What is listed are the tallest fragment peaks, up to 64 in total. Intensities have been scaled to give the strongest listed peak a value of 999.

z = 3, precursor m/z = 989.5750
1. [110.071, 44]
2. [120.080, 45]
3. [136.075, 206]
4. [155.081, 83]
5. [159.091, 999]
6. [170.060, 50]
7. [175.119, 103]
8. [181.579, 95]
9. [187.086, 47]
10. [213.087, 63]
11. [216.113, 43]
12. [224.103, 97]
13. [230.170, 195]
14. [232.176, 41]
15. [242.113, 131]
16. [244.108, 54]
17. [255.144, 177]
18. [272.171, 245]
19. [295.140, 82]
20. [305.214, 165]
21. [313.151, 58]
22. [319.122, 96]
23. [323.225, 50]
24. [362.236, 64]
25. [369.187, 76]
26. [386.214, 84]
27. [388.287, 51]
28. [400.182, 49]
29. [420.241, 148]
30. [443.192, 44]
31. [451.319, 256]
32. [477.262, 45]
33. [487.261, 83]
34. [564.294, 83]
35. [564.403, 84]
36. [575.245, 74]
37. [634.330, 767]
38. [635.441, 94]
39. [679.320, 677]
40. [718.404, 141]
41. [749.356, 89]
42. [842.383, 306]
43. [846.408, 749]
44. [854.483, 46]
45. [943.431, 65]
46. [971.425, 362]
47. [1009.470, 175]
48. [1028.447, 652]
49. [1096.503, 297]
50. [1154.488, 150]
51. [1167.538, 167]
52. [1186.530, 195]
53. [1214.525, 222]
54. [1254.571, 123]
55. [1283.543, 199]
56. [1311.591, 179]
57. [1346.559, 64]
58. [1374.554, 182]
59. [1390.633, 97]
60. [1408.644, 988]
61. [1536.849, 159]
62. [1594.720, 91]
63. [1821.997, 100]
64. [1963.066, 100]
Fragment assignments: 451.319 is y1, 564.403 is y2, 635.441 is y3, 362.236 is b1, 718.404 is b5, 1536.849 is b10, 1963.066 is b15, 305.214 is whole tag
ID: [+304.2071]-GLGADGVDK[+304.2071]DAVNAAIQQAIK[+304.2071]
Confidence in the match: 0.90
Molecular formula: C111[13C]21H223N29[15N]6O40 | Theoretical neutral mass: 2965.7018 Da | Explained intensity: 9% | Bonds covered: 7 of 20
Likely also present: [+304.2071]-DGSDYEGWC[+57.0215]WPGSASYPDFTNPR (3+, m/z 990.10): 175.119 is y1, 272.171 is y2, 386.214 is y3, 477.262 is b2, 487.261 is y4, 564.294 is b3, 634.330 is y5, 679.320 is b4, 749.356 is y6, 842.383 is b5, 846.408 is y7, 971.425 is b6, 1009.470 is y8, 1028.447 is b7, 1096.503 is y9, 1167.538 is y10, 1214.525 is b8, 1254.571 is y11, 1311.591 is y12, 1374.554 is b9, 1408.644 is y13, 1594.720 is y14

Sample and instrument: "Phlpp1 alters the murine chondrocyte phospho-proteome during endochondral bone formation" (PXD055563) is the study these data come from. Species sampled: Mus musculus. Sample details: material: chondrocytes; extract: total protein (unenriched); fraction: 09. Proteolysis: trypsin. Measured on Orbitrap Fusion Lumos.